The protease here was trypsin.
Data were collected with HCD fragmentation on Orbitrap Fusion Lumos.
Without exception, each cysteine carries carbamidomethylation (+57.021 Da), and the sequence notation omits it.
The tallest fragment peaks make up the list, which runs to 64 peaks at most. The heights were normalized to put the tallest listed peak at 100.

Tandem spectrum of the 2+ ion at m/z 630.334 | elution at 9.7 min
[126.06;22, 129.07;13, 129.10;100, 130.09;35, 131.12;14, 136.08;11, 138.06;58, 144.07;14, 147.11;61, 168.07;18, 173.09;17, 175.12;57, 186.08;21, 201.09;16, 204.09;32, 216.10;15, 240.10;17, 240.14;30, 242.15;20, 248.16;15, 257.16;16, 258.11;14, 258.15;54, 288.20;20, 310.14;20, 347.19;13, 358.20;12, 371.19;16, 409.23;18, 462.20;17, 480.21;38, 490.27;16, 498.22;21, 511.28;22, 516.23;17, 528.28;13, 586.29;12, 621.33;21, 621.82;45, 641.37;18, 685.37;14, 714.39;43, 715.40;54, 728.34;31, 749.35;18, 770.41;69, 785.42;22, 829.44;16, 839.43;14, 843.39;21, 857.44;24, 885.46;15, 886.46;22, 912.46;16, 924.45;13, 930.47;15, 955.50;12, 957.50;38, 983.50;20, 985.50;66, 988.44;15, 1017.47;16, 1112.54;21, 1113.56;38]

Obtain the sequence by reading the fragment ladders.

At charge 2+, a precursor m/z of 630.334 gives a neutral mass of 1258.653 Da.

Beginning at a proton (1.007), read the b ions from the N-terminus:
b? 528.28: +527.27 = an open gap
b? 641.37: +113.09 = L/I
b? 770.41: +129.04 = E
b? 857.44: +87.03 = S
b? 985.50: +128.06 = Q
b? 1113.56: +128.06 = Q
Delta mass, final b ion to full peptide (MH+ minus water): 128.09 = K

That gives [527.27 Da]LESQQK; these steps do not settle the rest. Any L could be I.

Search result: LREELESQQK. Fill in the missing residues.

527.27 Da is LREE, whose residues add up to 527.270.
The whole peptide comes to 1258.652 Da, against 1258.653 measured.

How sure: very strong, 99%
Fragment ions: y1-H2O 129.10; b6 770.41; b8 985.50; y1 147.11; y2-NH3 258.15; precursor-NH3²⁺ 621.82; b9 1113.56; a8 957.50; y1-NH3 130.09; b7 857.44; precursor-H2O²⁺ 621.33; b5 641.37; y4 490.27; y2-H2O 257.16; a7 829.44; b7-H2O 839.43; b4 528.28